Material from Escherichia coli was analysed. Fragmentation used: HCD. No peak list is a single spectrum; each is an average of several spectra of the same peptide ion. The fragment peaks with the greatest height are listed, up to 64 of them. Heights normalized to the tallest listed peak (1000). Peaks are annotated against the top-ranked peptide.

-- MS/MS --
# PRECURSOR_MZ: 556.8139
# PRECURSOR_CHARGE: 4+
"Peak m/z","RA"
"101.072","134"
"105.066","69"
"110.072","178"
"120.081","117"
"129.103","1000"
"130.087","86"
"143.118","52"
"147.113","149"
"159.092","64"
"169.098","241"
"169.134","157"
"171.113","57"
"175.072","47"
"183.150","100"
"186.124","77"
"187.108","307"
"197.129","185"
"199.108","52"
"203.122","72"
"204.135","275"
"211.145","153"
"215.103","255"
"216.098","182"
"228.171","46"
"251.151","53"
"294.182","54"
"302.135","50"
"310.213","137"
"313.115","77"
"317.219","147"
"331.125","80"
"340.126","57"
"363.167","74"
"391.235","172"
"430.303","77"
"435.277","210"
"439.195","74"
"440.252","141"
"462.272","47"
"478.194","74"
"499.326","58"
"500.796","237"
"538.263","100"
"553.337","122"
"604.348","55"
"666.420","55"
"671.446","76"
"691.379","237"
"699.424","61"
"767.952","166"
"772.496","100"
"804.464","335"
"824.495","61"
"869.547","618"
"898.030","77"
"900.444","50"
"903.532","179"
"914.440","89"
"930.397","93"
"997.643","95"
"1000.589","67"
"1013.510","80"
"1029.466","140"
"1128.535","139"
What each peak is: y1 147.113; y2 204.135; y3 317.219; y4 430.303; y6 671.446; y7 772.496; y8 869.547; y8²⁺ 435.277; y9 997.643; y9²⁺ 499.326; y13²⁺ 699.424; y14²⁺ 767.952; y15²⁺ 824.495; y16²⁺ 898.030; b2 215.103; b3 302.135; b8 914.440; b9 1029.466; b10 1128.535; y1-H2O 129.103; y1-NH3 130.087; y2-H2O 186.124; a2 187.108; int DSQ-H2O 313.115; int DSQ 331.125; int HSD 340.126; int SQF 363.167; int HSDV 439.195; int PTLQ 440.252; int DSQF 478.194; int PTLQI 553.337; int PTLQIL 666.420; Imm-Q 101.072; Imm-H 110.072; Imm-F 120.081
Top hit: VDSQFIHSDVVKPTLQILGK (99%)
Calculated mass: 2223.2263 Da; Intensity explained: 62%; Bond coverage: 17 of 19; Order not fixed by the main ion series: V1-D2, L15-Q16